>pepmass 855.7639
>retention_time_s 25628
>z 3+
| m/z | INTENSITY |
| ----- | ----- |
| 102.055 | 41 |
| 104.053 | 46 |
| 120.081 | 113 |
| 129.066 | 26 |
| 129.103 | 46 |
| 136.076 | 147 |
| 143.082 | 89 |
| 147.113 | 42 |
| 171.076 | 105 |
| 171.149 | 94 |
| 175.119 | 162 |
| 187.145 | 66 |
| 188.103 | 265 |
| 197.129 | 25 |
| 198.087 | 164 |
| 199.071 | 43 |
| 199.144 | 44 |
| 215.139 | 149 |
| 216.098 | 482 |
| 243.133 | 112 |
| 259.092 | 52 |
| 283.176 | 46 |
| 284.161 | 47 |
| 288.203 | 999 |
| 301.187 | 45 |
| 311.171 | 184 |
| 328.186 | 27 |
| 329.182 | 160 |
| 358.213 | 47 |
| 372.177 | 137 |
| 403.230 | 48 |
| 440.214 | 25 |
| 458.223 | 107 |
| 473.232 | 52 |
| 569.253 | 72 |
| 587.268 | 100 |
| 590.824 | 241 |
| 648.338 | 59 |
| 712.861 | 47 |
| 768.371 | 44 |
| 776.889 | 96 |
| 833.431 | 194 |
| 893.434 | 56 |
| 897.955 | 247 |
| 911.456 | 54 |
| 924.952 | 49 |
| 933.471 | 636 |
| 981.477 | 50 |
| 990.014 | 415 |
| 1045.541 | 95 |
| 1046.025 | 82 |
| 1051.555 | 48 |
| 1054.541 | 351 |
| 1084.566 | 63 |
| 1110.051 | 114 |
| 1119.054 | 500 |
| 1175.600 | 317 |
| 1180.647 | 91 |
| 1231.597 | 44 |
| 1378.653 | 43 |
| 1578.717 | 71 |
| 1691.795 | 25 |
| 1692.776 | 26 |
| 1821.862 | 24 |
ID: NTLEEIAELQEDIRHLEEDLR [near certain]
Mods: none; Monoisotopic mass: 2564.2718 Da; Intensity explained: 82%; Protein's organism: Homo sapiens; Observed mass: 2564.270 Da; Residues whose order the peaks leave open: N1-T2, I13-R14, H15-E18
Interpreted peaks:
288.203  y2
933.471  y15(2+)
1119.054  y18(2+)
216.098  b2
990.014  y16(2+)
1054.541  y17(2+)
1175.600  y19(2+)
188.103  a2
897.955  y14(2+)
590.824  y9(2+)
833.431  y13(2+)
311.171  b3-18
198.087  b2-18
175.119  y1
329.182  b3
215.139  int TL
372.177  int LEE
1110.051  y18-18(2+)
243.133  int LE
458.223  b4
587.268  b5
776.889  y12(2+)
1180.647  y9
1046.025  y17-17(2+)
569.253  b5-18
187.145  int TL-28
648.338  y10(2+)
911.456  y7
259.092  int EE
924.952  y15-17(2+)
403.230  y3
712.861  y11(2+)
301.187  a3
768.371  y12-17(2+)
199.071  b2-17
102.055  imm. E
197.129  int TL-18
440.214  b4-18

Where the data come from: Species: Homo sapiens. Protease: trypsin. Frag. method: HCD.